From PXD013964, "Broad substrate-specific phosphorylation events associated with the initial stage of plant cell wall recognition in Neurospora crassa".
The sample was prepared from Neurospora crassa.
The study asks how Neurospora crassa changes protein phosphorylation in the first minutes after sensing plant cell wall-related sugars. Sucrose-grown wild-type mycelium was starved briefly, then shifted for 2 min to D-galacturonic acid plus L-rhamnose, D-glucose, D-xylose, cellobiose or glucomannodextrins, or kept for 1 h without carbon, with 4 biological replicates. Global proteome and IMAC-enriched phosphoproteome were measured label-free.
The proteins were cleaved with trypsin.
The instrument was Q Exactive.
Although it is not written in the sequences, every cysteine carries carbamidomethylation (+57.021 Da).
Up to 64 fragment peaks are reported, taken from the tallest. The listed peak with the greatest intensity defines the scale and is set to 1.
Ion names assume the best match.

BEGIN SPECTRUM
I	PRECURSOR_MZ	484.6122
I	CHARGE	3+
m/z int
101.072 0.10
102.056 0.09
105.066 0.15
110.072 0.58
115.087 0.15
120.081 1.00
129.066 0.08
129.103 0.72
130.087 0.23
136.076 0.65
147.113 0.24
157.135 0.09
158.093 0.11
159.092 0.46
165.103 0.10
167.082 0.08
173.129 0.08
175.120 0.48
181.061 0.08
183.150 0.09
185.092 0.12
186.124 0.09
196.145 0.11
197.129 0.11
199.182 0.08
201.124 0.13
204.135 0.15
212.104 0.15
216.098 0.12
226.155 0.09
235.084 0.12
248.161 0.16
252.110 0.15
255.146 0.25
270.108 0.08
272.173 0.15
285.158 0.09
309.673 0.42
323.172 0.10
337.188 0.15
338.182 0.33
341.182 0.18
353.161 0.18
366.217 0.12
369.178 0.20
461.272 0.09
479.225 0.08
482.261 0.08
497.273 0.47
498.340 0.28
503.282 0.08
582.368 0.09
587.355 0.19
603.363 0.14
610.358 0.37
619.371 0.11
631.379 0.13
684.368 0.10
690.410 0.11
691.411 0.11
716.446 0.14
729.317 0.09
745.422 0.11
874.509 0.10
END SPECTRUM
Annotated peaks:
- y1-H2O, 129.103
- b5, 497.273
- b6, 610.358
- y1, 147.113
- y1-NH3, 130.087
- b3, 341.182
- y2, 248.161
- b2-NH3^2, 105.066
- y6, 631.379
- y7, 745.422
- b3-H2O, 323.172
- y4, 461.272
- b2, 226.155
Likeliest peptide: KPDGVLPNGLNVTK
Probability: 0.99
Modified residues: none
Intensity explained: 25%
Backbone bonds with an ion: 9 of 13
Protein match: Glycogen [starch] synthase (gsy-1, O93869)
Residues: 259-272
Neutral mass: 1450.815 Da
Order taken from the database: K1-P2, G4-V5, G9-L10, N11-V12